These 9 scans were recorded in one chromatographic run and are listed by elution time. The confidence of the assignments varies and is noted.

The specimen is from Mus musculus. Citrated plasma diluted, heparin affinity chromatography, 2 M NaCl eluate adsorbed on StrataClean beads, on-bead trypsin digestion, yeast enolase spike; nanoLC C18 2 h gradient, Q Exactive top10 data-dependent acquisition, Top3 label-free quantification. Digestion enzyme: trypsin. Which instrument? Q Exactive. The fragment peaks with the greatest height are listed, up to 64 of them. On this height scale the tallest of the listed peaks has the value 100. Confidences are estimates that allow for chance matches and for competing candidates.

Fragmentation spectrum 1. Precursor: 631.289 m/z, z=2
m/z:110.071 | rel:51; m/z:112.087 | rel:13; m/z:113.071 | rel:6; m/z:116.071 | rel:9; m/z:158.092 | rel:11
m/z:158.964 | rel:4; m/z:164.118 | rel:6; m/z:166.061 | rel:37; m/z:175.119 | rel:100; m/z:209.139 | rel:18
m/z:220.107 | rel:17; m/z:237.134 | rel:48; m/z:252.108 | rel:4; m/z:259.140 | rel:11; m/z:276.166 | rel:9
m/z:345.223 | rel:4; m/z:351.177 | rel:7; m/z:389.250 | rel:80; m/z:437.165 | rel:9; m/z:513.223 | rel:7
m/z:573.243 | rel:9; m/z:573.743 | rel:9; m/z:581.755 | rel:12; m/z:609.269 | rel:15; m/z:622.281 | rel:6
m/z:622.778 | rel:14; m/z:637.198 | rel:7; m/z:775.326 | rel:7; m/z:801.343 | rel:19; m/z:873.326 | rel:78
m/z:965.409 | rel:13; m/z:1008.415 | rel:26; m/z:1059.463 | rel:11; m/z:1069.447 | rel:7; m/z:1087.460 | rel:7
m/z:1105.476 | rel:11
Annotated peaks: 175.119 -> y1 +R, 276.166 -> y2 +T, 389.250 -> y3 +I, 513.223 -> y8 2+, 581.755 -> y9 2+ +H, 237.134 -> b2 +VH, 351.177 -> b3 +N, 873.326 -> b7, 437.165 -> b7 2+, 1087.460 -> b9 +IT, 158.092 -> y1-NH3, 259.140 -> y2-NH3, 1008.415 -> y8-NH3, 573.243 -> y9-NH3 2+, 1069.447 -> b9-H2O, 209.139 -> a2, 1059.463 -> a9, 622.281 -> precursor-H2O 2+, 622.778 -> precursor-NH3 2+, 252.108 -> internal-HN, 110.071 -> imm H, 112.087 -> imm R-NH3, 573.743 -> y9-NH3 2+ 13C
Possible identities:
  VHNQC[Carbamidomethyl]PDITR + a sodium ion in place of a proton (+21.982 Da) (site open) (90%)
Protein match: Carboxypeptidase N catalytic chain (Cpn1, Q9JJN5)

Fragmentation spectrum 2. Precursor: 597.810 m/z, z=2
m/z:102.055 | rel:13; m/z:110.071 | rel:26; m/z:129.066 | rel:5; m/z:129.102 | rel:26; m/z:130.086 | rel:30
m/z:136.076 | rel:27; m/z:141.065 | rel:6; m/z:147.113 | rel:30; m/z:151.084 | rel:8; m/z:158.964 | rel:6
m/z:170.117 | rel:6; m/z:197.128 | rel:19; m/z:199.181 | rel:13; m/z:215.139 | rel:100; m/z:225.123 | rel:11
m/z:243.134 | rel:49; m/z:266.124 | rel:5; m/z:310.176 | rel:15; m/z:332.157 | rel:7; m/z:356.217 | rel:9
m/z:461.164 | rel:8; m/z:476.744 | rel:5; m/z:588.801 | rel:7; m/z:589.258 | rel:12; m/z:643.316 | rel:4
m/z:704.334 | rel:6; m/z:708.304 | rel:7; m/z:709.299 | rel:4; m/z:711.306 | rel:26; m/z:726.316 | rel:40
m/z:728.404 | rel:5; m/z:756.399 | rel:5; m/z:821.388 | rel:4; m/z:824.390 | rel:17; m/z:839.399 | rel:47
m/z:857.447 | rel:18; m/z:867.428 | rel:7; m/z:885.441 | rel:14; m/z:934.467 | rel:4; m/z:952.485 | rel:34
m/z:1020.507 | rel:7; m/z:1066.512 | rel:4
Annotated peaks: 147.113 -> y1 +K, 310.176 -> y2 +Y, 589.258 -> y4 +QE[Cation:Na], 726.316 -> y5 +H, 839.399 -> y6 +I, 952.485 -> y7 +I, 476.744 -> y7 2+, 243.134 -> b2 +EL, 356.217 -> b3 +I, 885.441 -> b7, 129.102 -> y1-H2O, 130.086 -> y1-NH3, 708.304 -> y5-H2O, 821.388 -> y6-H2O, 934.467 -> y7-H2O, 225.123 -> b2-H2O, 867.428 -> b7-H2O, 102.055 -> a1, 215.139 -> a2, 857.447 -> a7, 588.801 -> precursor-H2O 2+, 266.124 -> internal-HQ, 110.071 -> imm H, 136.076 -> imm Y
Possible identities:
  ELIIHQEYK plus a sodium ion in place of a proton (+21.982 Da), site not determined (90%)
Protein match: Plasma kallikrein (Klkb1, P26262)

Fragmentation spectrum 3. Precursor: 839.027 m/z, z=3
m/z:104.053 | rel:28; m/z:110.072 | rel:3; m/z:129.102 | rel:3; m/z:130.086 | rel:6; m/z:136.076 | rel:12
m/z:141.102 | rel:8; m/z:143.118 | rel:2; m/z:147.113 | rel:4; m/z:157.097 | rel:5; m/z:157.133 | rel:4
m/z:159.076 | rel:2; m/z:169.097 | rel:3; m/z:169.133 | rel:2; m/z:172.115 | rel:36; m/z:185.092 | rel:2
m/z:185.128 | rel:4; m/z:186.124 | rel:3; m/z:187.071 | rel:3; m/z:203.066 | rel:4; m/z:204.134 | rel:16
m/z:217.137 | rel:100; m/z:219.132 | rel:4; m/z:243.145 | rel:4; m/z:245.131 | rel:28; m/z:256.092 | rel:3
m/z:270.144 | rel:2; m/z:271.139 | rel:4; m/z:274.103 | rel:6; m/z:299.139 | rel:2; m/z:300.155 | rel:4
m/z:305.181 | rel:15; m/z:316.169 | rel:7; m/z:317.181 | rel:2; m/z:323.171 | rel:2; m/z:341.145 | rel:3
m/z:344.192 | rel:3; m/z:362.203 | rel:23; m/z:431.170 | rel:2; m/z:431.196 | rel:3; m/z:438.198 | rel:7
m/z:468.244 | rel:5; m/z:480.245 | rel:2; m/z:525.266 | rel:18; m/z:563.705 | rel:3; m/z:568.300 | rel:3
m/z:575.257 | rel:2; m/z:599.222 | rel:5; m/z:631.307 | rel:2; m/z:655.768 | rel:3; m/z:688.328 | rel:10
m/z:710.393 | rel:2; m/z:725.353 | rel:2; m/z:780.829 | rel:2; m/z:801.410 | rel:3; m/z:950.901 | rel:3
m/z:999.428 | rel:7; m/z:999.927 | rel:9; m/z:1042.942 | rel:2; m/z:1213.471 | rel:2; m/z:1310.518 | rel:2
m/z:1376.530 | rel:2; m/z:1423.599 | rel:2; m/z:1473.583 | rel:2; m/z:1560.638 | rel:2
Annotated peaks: nothing assigned
Possible identities: no reliable match

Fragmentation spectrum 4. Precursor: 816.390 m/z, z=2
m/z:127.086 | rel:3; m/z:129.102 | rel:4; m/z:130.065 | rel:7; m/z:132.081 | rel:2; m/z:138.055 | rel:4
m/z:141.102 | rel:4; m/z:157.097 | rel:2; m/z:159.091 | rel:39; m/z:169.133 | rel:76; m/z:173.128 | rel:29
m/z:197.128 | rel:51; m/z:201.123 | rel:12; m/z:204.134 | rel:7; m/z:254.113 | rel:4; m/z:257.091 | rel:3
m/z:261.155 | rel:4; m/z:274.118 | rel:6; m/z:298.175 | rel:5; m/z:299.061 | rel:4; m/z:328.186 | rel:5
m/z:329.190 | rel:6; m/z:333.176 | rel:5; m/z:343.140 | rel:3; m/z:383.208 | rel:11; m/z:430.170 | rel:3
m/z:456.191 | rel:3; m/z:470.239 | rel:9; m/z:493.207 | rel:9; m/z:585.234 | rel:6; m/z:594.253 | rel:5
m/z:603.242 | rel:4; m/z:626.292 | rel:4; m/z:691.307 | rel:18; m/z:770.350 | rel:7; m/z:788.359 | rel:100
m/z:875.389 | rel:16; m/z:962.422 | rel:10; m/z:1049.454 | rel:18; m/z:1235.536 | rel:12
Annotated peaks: 333.176 -> y2 +E[Carbamidomethyl]K, 493.207 -> y3 +C[Carbamidomethyl], 594.253 -> y4 +T, 691.307 -> y5 +P, 788.359 -> y6 +P, 875.389 -> y7 +S, 962.422 -> y8 +S, 1049.454 -> y9 +S, 1235.536 -> y10 +W, 201.123 -> b2 +TV, 298.175 -> b3 +P, 129.102 -> y1-H2O, 770.350 -> y6-H2O, 173.128 -> a2, 169.133 -> internal-VP-CO, 197.128 -> internal-VP, 274.118 -> internal-WS, 383.208 -> internal-PVW, 456.191 -> internal-PPTC[Carbamidomethyl], 470.239 -> internal-PVWS, 159.091 -> imm W
Possible identities:
  TVPVWSSSPPTC[Carbamidomethyl]E[Carbamidomethyl]K (60%)
  TVPVWSSSPPTC[Carbamidomethyl]EK[Carbamidomethyl] (15%)
  anything else (25%)
The doubt is over which residue is modified.

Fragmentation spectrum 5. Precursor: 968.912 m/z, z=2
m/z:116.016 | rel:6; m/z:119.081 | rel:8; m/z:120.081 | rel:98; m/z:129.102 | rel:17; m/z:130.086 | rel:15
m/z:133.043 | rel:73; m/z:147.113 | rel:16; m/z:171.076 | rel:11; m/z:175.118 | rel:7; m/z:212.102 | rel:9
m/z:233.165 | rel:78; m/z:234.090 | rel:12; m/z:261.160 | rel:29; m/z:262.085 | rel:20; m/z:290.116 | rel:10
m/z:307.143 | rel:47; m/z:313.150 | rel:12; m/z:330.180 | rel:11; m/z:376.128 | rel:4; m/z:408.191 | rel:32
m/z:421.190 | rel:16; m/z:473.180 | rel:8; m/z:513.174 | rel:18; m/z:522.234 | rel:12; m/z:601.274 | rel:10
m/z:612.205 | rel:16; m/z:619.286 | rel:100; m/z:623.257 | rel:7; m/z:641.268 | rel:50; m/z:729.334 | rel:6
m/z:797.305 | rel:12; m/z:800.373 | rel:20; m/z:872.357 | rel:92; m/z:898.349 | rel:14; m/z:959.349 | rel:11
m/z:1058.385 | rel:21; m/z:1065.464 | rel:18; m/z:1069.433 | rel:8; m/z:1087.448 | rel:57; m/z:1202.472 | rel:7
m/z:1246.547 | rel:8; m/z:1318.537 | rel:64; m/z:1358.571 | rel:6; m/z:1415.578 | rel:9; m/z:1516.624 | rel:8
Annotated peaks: 147.113 -> y1 +K, 307.143 -> y2 +C[Carbamidomethyl], 408.191 -> y3 +T, 619.286 -> y5 +PN, 1065.464 -> y9, 1202.472 -> y10 +D[Cation:Na], 1358.571 -> y12 +GV, 1516.624 -> y14 +TG, 261.160 -> b2 +FL, 421.190 -> b3 +C[Carbamidomethyl], 522.234 -> b4 +T, 872.357 -> b8, 1318.537 -> b12, 1415.578 -> b13 +P, 129.102 -> y1-H2O, 130.086 -> y1-NH3, 290.116 -> y2-NH3, 601.274 -> y5-H2O, 233.165 -> a2, 212.102 -> internal-PN, 234.090 -> internal-C[Carbamidomethyl]T-CO, 262.085 -> internal-C[Carbamidomethyl]T, 313.150 -> internal-PNT, 376.128 -> internal-NTC[Carbamidomethyl], 473.180 -> internal-PNTC[Carbamidomethyl], 120.081 -> imm F, 133.043 -> imm C(cam)
Possible identities:
  FLC[Carbamidomethyl]TGGVDPYADPNTC[Carbamidomethyl]K with a sodium ion in place of a proton (+21.982 Da) (unlocalised) (90%)

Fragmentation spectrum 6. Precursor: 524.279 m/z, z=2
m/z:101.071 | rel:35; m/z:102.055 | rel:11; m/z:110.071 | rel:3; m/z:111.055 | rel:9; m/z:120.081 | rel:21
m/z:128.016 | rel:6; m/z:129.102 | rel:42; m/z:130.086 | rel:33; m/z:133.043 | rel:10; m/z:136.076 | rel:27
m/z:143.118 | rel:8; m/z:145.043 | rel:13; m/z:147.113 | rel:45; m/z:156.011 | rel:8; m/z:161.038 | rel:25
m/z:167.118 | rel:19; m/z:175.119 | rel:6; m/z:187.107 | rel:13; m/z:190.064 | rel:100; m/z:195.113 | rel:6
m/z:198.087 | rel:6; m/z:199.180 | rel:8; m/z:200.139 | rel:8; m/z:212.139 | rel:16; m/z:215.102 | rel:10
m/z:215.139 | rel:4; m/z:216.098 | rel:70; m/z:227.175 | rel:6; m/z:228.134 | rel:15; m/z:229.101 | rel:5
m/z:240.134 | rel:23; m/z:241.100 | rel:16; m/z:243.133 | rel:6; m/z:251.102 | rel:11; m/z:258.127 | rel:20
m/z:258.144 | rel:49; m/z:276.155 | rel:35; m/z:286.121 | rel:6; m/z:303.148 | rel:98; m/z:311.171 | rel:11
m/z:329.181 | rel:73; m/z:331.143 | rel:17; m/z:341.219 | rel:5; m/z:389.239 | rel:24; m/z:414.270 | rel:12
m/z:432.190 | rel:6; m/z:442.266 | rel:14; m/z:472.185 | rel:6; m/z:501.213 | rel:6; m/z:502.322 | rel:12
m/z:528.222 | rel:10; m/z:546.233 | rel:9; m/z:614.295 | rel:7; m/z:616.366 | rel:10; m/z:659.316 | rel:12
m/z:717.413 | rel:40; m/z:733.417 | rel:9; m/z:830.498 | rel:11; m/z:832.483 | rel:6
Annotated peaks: 147.113 -> y1 +K, 276.155 -> y2 +E, 389.239 -> y3 +I, 502.322 -> y4 +L, 616.366 -> y5 +N, 717.413 -> y6 +T, 830.498 -> y7 +L, 331.143 -> b2 +[Carbamidomethyl]-C[Carbamidomethyl]L, 432.190 -> b3 +T, 546.233 -> b4 +N, 659.316 -> b5 +L, 129.102 -> y1-H2O, 130.086 -> y1-NH3, 258.144 -> y2-H2O, 528.222 -> b4-H2O, 190.064 -> a1, 303.148 -> a2, 198.087 -> internal-TN-H2O, 199.180 -> internal-LI-CO, 200.139 -> internal-NL-CO, 215.139 -> internal-LT, 216.098 -> internal-TN, 227.175 -> internal-LI, 228.134 -> internal-NL, 243.133 -> internal-IE, 311.171 -> internal-LTN-H2O, 329.181 -> internal-LTN, 341.219 -> internal-NLI, 442.266 -> internal-LTNL, 102.055 -> imm E, 133.043 -> imm C(cam)
Possible identities:
  [Carbamidomethyl]-C[Carbamidomethyl]LTNLIEK (75%)
  anything else (25%)

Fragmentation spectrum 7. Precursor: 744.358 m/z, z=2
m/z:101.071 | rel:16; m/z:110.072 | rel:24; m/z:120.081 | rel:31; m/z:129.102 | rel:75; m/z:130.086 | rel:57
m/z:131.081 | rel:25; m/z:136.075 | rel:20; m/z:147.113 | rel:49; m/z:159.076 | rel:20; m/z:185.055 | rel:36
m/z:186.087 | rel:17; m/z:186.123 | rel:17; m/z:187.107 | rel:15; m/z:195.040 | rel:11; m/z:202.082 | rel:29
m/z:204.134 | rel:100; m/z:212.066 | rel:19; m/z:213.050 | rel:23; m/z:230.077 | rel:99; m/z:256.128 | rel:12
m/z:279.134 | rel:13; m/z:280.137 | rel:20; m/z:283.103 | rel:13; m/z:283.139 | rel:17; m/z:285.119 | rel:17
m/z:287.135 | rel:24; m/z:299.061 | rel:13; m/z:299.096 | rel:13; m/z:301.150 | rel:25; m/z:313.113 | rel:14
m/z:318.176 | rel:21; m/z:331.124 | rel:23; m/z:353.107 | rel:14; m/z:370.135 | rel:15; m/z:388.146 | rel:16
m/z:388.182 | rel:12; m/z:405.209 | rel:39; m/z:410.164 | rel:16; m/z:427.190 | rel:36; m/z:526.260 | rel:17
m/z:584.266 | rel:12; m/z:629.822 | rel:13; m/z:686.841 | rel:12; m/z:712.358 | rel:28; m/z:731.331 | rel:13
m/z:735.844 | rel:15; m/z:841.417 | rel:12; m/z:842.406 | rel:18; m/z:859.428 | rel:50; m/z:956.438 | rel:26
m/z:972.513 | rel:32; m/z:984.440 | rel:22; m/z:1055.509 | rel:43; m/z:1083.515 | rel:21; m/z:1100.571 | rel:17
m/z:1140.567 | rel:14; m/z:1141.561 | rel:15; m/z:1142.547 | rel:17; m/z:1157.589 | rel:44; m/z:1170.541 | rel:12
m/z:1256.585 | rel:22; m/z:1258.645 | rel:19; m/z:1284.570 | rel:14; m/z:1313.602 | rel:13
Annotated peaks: nothing assigned
Possible identities: none found

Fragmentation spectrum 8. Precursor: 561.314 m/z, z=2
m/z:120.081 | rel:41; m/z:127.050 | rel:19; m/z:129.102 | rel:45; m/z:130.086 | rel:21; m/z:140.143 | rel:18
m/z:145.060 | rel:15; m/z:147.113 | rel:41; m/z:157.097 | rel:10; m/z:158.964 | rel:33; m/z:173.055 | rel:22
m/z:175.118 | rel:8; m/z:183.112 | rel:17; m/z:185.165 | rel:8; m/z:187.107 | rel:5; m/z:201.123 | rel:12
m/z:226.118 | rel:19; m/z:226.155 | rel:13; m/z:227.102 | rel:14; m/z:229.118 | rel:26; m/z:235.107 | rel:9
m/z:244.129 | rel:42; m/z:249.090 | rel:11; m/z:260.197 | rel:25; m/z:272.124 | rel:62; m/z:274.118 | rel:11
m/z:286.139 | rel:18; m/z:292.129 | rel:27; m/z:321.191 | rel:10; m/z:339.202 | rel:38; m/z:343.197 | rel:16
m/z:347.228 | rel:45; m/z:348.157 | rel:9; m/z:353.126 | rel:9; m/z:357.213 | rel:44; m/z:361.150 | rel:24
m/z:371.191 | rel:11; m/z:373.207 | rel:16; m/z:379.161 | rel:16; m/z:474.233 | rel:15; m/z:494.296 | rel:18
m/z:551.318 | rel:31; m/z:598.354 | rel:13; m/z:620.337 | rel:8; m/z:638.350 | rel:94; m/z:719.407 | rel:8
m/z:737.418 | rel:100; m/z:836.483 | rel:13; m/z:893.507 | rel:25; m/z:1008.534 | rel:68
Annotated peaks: 147.113 -> y1 +K, 260.197 -> y2 +L, 347.228 -> y3 +S, 494.296 -> y4 +F, 551.318 -> y5 +G, 638.350 -> y6 +S, 737.418 -> y7 +V, 836.483 -> y8 +V, 893.507 -> y9 +G, 1008.534 -> y10 +N[Deamidated], 229.118 -> b2 +LN[Deamidated], 286.139 -> b3 +G, 129.102 -> y1-H2O, 130.086 -> y1-NH3, 620.337 -> y6-H2O, 719.407 -> y7-H2O, 201.123 -> a2, 127.050 -> internal-SG-H2O, 145.060 -> internal-SG, 157.097 -> internal-GV, 173.055 -> internal-N[Deamidated]G, 187.107 -> internal-VS, 226.118 -> internal-VSG-H2O, 235.107 -> internal-FS, 244.129 -> internal-VSG, 272.124 -> internal-N[Deamidated]GV, 274.118 -> internal-SGF-H2O, 292.129 -> internal-SGF, 343.197 -> internal-GVVS, 371.191 -> internal-N[Deamidated]GVV, 379.161 -> internal-SGFS, 120.081 -> imm F
Possible identities:
  LN[Deamidated]GVVSGFSLK (99%)
Molecular formula: C51H84N12O16
Calculated mass: 1120.6128 Da
Protein match: Coagulation factor XI (F11, Q91Y47)

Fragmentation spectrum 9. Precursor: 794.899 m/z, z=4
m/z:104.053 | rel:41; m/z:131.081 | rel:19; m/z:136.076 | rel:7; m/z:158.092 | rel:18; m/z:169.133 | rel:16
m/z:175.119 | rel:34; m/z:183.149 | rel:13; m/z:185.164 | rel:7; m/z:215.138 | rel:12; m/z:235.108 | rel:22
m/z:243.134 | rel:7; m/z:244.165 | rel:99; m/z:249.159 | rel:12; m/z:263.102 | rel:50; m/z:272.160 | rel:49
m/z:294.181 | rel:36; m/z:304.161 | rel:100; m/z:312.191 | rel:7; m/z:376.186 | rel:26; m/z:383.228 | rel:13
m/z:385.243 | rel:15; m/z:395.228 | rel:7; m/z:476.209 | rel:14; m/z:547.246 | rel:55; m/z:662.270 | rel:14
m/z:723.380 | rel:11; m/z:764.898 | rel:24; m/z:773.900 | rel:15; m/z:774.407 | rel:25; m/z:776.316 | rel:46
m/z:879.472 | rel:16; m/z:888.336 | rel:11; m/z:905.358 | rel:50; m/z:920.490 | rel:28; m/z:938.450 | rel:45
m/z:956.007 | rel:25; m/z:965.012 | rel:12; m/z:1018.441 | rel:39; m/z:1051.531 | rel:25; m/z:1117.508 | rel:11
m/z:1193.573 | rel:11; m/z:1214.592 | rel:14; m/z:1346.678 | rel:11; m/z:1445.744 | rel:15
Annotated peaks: 175.119 -> y1 +R, 304.161 -> y2 +E, 476.209 -> y4 +GD, 547.246 -> y5 +A, 662.270 -> y6 +D, 776.316 -> y7 +N, 905.358 -> y8 +E, 1018.441 -> y9 +I, 1117.508 -> y10 +V, 272.160 -> b2 +[Carbamidomethyl]-TI, 385.243 -> b3 +L, 1346.678 -> b11, 1445.744 -> b12 +V, 723.380 -> b12 2+, 773.900 -> b13 2+ +T, 965.012 -> b17 2+, 158.092 -> y1-NH3, 888.336 -> y8-NH3, 1214.592 -> y22-H2O 2+, 764.898 -> b13-H2O 2+, 920.490 -> b16-H2O 2+, 956.007 -> b17-H2O 2+, 131.081 -> a1, 244.165 -> a2, 215.138 -> internal-LT, 243.134 -> internal-IE, 294.181 -> internal-TPL-H2O, 312.191 -> internal-TPL, 383.228 -> internal-PLTA, 104.053 -> imm M, 774.407 -> b13 2+ 13C
Possible identities:
  [Carbamidomethyl]-TILQMSLDHHIVTPLTAMVIENDAGDER (65%)
  anything else (35%)